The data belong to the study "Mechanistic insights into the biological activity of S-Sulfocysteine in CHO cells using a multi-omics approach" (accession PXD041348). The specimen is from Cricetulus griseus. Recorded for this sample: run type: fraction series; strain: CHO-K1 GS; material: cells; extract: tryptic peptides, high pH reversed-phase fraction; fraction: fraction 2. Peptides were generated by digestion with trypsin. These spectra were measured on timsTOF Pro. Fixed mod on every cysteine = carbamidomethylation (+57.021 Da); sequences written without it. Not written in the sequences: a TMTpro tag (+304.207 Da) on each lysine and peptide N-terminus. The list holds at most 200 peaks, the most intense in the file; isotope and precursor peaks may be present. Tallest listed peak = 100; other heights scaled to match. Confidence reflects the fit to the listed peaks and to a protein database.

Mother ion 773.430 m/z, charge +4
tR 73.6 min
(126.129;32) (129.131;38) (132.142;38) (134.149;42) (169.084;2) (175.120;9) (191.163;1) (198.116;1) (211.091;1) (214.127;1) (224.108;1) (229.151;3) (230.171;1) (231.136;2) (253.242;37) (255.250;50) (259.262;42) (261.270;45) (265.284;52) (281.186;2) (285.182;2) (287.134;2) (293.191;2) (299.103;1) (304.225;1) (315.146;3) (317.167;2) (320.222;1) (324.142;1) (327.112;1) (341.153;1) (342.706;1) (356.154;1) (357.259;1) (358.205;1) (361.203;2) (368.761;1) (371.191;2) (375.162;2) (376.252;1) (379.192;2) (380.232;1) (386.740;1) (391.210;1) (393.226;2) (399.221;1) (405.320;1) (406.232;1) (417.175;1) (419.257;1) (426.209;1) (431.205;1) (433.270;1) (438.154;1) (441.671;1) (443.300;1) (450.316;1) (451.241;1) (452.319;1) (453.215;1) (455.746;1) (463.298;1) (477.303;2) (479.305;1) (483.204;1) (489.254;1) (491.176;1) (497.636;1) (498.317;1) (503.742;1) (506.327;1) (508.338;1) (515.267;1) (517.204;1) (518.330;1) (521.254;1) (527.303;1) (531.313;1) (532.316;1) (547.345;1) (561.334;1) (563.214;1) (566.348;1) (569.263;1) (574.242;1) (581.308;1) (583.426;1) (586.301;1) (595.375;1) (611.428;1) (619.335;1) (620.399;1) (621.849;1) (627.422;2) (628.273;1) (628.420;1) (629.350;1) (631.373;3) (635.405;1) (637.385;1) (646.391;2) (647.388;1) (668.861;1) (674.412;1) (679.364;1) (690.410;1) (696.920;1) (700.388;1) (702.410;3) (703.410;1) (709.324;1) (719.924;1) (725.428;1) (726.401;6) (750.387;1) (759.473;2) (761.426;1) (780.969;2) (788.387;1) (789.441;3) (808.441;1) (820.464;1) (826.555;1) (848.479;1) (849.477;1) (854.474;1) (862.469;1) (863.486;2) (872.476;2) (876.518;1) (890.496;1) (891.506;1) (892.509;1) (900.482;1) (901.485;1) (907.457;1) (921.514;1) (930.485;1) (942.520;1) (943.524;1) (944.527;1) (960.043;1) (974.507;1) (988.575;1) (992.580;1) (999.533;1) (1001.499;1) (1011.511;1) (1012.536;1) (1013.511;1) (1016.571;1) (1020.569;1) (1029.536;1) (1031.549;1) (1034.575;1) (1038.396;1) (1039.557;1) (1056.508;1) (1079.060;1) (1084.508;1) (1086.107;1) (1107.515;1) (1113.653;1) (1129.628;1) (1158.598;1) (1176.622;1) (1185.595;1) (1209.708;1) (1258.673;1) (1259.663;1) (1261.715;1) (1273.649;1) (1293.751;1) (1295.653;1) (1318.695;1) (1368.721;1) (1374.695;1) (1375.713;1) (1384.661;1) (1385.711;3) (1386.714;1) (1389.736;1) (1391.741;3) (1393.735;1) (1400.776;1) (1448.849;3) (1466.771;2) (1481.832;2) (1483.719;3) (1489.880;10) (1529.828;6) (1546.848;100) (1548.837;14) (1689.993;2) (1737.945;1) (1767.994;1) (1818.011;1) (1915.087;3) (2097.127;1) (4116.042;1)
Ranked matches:
#1 ATPGASTASQPQEAPPKPAEDK, probability 0.90
Modifications: only the fixed ones; Chemical formula: C116[13C]21H223N29[15N]6O44; Theoretical neutral mass: 3089.6815 Da; Explained intensity: 28%; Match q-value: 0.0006; Observed mass: 3089.691 Da; Stretches of unproven order: P3-G4, A8-Q10, P16-K17, P18-E20, D21-K22
Fragment annotation: y2 (566.348), y5 (863.486), y7^2 (696.920), y8 (1489.880), y9^2 (780.969), y10 (1689.993), y11 (1818.011), y12 (1915.087), b1 (376.252), b2 (477.303), b4 (631.373), b5 (702.410), b6 (789.441), b7 (890.496), b10 (1176.622), b11 (1273.649), b7-H2O (872.476), b8-H2O (943.524), b10-H2O (1158.598), a5 (674.412), tag reporter (126.129), tag reporter (129.131), tag reporter (132.142), tag reporter (134.149), b5 isotope (703.410), b8-H2O isotope (944.527)